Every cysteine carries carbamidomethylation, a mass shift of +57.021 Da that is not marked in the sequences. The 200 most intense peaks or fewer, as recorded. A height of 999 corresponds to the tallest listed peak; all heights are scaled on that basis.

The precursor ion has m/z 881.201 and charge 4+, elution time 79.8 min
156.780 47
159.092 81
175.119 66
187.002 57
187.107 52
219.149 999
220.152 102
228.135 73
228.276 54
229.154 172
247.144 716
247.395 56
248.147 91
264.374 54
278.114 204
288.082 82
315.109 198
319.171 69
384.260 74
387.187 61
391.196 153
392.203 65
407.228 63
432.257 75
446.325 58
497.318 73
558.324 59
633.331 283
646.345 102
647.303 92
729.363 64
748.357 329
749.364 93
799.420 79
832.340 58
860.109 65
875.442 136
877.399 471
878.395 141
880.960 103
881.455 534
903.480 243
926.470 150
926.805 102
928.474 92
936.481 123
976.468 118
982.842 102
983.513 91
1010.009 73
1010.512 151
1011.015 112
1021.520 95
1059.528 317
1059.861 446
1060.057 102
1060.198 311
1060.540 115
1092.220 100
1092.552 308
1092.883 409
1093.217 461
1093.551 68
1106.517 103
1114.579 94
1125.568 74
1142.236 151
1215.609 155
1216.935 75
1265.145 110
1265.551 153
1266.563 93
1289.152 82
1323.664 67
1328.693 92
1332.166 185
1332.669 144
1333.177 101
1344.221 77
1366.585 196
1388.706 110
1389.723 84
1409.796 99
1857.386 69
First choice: VFVDDGLISLIVREVGKDSLTCEVEN(deam)GGSLGSR
Est. probability: 0.90
Matched intensity: 57%; Cleavages seen: 13 of 32; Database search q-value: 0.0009; Organism: Drosophila melanogaster; Precursor neutral mass: 3520.775 Da
Annotated peaks: 175.12: y1, 219.15: a2, 220.15: a2 isotope, 247.14: b2, 248.15: b2 isotope, 288.08: internal DDG, 319.17: y3, 432.26: y4, 633.33: y7, 748.36: y8, 749.36: y8 isotope, 877.40: y9, 878.40: y9 isotope, 928.47: b9-H2O, 976.47: y10, 1059.53: y30+++, 1059.86: y30+++ isotope, 1060.20: y30+++ 2nd isotope, 1060.54: y30+++ 3rd isotope, 1092.55: y31+++, 1092.88: y31+++ isotope, 1093.22: y31+++ 2nd isotope, 1093.55: y31+++ 3rd isotope, 1265.15: b23-NH3++, 1265.55: y12, 1266.56: y12 isotope, 1323.66: y25-NH3++, 1332.17: y25++, 1332.67: y25++ isotope, 1333.18: y25++ 2nd isotope, 1366.59: y13, 1388.71: y26++

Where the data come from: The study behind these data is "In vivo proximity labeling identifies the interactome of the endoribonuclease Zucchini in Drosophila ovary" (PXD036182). Derived from Drosophila melanogaster. Enzyme used for proteolysis: trypsin. MS/MS on Orbitrap Eclipse, fragmentation by HCD.